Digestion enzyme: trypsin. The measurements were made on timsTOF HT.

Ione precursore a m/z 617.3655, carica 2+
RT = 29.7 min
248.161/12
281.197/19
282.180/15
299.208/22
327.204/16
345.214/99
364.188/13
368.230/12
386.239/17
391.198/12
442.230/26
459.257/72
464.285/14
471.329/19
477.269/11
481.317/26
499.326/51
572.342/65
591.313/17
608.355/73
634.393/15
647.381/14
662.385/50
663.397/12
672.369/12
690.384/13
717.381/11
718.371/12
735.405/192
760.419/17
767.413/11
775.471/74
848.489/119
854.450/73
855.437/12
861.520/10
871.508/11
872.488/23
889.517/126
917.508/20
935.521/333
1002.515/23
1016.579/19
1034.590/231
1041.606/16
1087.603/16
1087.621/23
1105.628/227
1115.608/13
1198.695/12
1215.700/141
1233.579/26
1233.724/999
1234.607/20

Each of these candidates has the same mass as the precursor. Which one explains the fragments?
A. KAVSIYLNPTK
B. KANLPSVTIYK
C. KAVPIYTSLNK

(A)

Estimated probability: 0.99
Peak assignments: 248.161 y2 | 281.197 b3-18 | 282.180 b3-17 | 299.208 b3 | 327.204 y3-18 | 345.214 y3 | 364.188 internal SIY | 368.230 b4-18 | 386.239 b4 | 391.198 internal YLN | 442.230 y4-17 | 459.257 y4 | 471.329 a5 | 477.269 internal SIYL | 481.317 b5-18 | 499.326 b5 | 572.342 y5 | 608.355 prec-18^2+ | 634.393 a6 | 662.385 b6 | 718.371 y6-17 | 735.405 y6 | 775.471 b7 | 848.489 y7 | 861.520 a8 | 871.508 b8-18 | 872.488 b8-17 | 889.517 b8 | 917.508 y8-18 | 935.521 y8 | 1016.579 y9-18 | 1034.590 y9 | 1087.621 b10 | 1105.628 y10 | 1233.724 prec